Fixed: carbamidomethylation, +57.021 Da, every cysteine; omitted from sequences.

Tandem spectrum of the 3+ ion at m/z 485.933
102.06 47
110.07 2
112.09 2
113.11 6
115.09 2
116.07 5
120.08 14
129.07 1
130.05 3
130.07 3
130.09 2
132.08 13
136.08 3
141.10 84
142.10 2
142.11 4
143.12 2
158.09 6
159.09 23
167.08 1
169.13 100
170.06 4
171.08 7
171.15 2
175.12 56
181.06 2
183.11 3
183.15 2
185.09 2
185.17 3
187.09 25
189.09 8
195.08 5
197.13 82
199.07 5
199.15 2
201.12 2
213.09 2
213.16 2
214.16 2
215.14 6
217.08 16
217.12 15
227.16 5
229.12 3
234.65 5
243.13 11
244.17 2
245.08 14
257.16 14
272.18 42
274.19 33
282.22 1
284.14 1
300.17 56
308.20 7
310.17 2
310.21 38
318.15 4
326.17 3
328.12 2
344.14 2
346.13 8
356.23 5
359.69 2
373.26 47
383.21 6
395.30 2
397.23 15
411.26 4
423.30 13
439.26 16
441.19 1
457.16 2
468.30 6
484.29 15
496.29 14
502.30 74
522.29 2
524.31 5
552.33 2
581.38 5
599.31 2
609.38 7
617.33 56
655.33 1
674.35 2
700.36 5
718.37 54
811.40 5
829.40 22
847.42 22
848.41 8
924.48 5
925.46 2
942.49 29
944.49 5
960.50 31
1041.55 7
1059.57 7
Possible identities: {"LWPVLETDEVVR": "99%"}
PTMs: none
Calculated monoisotopic mass: 1454.7769 Da
Matched intensity: 77%
Organism: Homo sapiens
Neutral mass: 1454.777 Da
Matched peaks: 175.12 y1 +R; 274.19 y2 +V; 373.26 y3 +V; 502.30 y4 +E; 617.33 y5 +D; 718.37 y6 +T; 359.69 y6++; 847.42 y7 +E; 960.50 y8 +L; 1059.57 y9 +V; 300.17 b2 +LW; 397.23 b3 +P; 496.29 b4 +V; 609.38 b5 +L; 158.09 y1-NH3; 257.16 y2-NH3; 356.23 y3-NH3; 484.29 y4-H2O; 599.31 y5-H2O; 700.36 y6-H2O; 829.40 y7-H2O; 942.49 y8-H2O; 1041.55 y9-H2O; 272.18 a2; 468.30 a4; 581.38 a5; 169.13 internal PV-CO; 171.15 internal VV-CO; 185.17 internal VL-CO; 189.09 internal TD-CO; 197.13 internal PV; 199.07 internal TD-H2O; 199.15 internal VV; 201.12 internal EV-CO; 213.16 internal VL; 215.14 internal LE-CO; 217.08 internal TD; 229.12 internal EV; 243.13 internal LE; 245.08 internal DE; 284.14 internal WP; 310.21 internal PVL; 328.12 internal ETD-H2O; 344.14 internal DEV; 346.13 internal ETD; 383.21 internal WPV; 439.26 internal PVLE; 655.33 internal PVLETD; 102.06 imm(E); 112.09 imm(R-NH3); 159.09 imm(W)

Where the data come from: Taxon: Homo sapiens. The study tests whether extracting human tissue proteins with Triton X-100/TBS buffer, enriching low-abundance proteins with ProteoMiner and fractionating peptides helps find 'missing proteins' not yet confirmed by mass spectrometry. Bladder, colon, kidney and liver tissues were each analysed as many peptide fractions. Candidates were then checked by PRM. The sample: material: liver tissue; method: LC-MS/MS, Q Exactive HF. Proteolytic enzyme: trypsin. MS2 fragmentation method: HCD.